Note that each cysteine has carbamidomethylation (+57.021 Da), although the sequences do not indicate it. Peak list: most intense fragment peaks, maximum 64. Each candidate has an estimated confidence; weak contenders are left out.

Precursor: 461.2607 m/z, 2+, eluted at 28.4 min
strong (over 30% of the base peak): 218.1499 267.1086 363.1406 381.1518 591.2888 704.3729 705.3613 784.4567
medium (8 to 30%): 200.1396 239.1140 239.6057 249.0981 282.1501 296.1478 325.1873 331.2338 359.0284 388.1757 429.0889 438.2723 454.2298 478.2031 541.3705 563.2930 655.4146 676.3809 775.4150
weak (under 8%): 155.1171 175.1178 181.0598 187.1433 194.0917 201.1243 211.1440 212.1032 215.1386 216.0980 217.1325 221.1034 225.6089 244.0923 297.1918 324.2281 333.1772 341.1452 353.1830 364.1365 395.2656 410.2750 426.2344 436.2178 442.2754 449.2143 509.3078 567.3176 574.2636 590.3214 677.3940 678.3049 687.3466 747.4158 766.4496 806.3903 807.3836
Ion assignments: 200.1396: y2-H2O; 201.1243: y2-NH3; 211.1440: PL internal; 212.1032: NP internal; 216.0980: EN-CO internal; 218.1499: y2; 239.1140: a2; 239.6057: b4++; 244.0923: EN internal; 249.0981: b2-H2O; 267.1086: b2; 296.1478: b5++; 324.2281: PLI internal; 325.1873: NPL internal; 331.2338: y3; 341.1452: ENP internal; 363.1406: b3-H2O; 381.1518: b3; 395.2656: PLIA internal; 438.2723: NPLI internal; 454.2298: ENPL internal; 478.2031: b4; 541.3705: y5; 563.2930: a5; 574.2636: b5-NH3; 591.2888: b5; 655.4146: y6; 676.3809: a6; 687.3466: b6-NH3; 704.3729: b6; 747.4158: a7; 766.4496: y7-H2O; 775.4150: b7; 784.4567: y7
Top hit: HENPLIAK - 0.99
Modified residues: none | Theoretical neutral mass: 920.5080 Da | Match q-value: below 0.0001 | Precursor neutral mass: 920.507 Da | Order taken from the database: none

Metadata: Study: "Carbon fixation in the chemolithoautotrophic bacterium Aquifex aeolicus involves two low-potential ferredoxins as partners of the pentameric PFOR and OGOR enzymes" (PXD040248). Taxon: Aquifex aeolicus. Conditions of this sample: strain: VF5; material: cells; medium: SME mineral medium with thiosulfate under H2/CO2; time: late exponential phase; extract: total protein extract (5% SDS), S-Trap digestion. Cleavage enzyme: trypsin. The mass spectrometer used was Q Exactive, with HCD as the fragmentation method.